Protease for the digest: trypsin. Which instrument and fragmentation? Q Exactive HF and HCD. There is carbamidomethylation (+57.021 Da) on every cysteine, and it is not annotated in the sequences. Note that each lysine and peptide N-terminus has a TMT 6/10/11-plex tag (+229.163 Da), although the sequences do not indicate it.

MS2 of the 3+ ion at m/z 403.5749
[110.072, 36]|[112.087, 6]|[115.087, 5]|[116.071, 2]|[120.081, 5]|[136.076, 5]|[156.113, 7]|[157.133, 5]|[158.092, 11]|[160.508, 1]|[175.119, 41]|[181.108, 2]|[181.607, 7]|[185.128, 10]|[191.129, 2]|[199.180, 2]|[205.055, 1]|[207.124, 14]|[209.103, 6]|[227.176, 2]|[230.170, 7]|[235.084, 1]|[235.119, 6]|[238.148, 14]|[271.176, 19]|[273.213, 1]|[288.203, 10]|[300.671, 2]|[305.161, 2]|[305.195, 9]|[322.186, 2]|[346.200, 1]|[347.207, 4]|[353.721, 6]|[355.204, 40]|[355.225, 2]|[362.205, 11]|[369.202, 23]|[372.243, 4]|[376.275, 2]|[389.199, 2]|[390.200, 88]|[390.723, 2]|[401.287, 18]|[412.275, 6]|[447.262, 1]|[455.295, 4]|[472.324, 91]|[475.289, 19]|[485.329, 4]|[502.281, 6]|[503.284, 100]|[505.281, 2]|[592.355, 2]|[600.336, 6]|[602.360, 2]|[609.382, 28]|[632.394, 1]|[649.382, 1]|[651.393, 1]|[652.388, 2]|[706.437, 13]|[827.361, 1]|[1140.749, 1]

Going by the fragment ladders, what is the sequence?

Charge 3+ and m/z 403.5749 put the neutral mass of the precursor at 1207.703 Da.

We read the y series from the C-terminus, starting from water plus a proton (19.018):
y1 175.119: +156.101 = R
y2 288.203: +113.084 = L/I
y3 401.287: +113.084 = L/I
y4 472.324: +71.037 = A
y5 609.382: +137.058 = H
y6 706.437: +97.055 = P
From: last y ion; to: whole peptide (MH+); difference: 502.27 = possibly C(+57.02) + L/I, or S + W, after taking off the terminal +229.16

The b ladder begins at 1.007 (a proton) and is read from the N-terminus:
b1 390.200: +389.193 = C(+57.02) with the terminal +229.16
b2 503.284: +113.084 = L/I
b3 600.336: +97.052 = P

The peptide that matches is CLPHAILR, with a calculated mass of 1207.706 Da. The ladders do not distinguish L from I.

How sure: very strong
Matched peaks: 110.072 immonium H, 112.087 immonium R-NH3, 157.133 int AI-CO, 158.092 y1-NH3, 175.119 y1, 181.108 int HA-CO, 185.128 int AI, 199.180 int IL-CO, 207.124 int PH-CO, 209.103 int HA, 227.176 int IL, 230.170 cleaved tag, 235.119 int PH, 271.176 y2-NH3, 288.203 y2, 305.195 y5(2+), 322.186 int HAI, 353.721 y6(2+), 362.205 a1, 369.202 b4(2+), 390.200 b1, 401.287 y3, 455.295 y4-NH3, 472.324 y4, 475.289 a2, 503.284 b2, 592.355 y5-NH3, 600.336 b3, 609.382 y5, 706.437 y6